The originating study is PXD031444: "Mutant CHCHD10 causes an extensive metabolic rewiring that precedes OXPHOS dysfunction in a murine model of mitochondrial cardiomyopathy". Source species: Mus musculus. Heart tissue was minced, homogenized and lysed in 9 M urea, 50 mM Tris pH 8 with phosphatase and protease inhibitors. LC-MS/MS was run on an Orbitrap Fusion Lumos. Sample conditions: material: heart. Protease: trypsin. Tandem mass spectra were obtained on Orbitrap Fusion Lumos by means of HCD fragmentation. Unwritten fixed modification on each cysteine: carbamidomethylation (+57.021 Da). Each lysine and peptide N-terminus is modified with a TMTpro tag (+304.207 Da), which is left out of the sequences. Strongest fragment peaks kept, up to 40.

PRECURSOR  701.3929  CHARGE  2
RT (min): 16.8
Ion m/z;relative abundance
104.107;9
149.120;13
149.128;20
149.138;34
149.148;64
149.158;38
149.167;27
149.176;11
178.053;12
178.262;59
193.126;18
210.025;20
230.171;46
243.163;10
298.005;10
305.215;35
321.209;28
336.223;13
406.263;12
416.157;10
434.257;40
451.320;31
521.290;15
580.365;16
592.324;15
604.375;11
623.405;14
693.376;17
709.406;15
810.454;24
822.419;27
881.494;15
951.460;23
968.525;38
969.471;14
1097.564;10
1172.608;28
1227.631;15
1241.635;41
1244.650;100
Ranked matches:
1) ESATEEK - 0.99
Chemical formula: C47[13C]14H102N10[15N]4O22 | Theoretical neutral mass: 1400.7644 Da | Intensity explained: 33% | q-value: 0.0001 | Protein's organism: Mus musculus | Neutral mass: 1400.771 Da | Residues the ladder does not order: none
Peak assignments:
cleaved tag 305.22
a1 406.26
b1 434.26
y1 451.32
b2 521.29
y2 580.37
b3 592.32
b4 693.38
y3 709.41
y4 810.45
b5 822.42
y5 881.49
b6 951.46
y6 968.53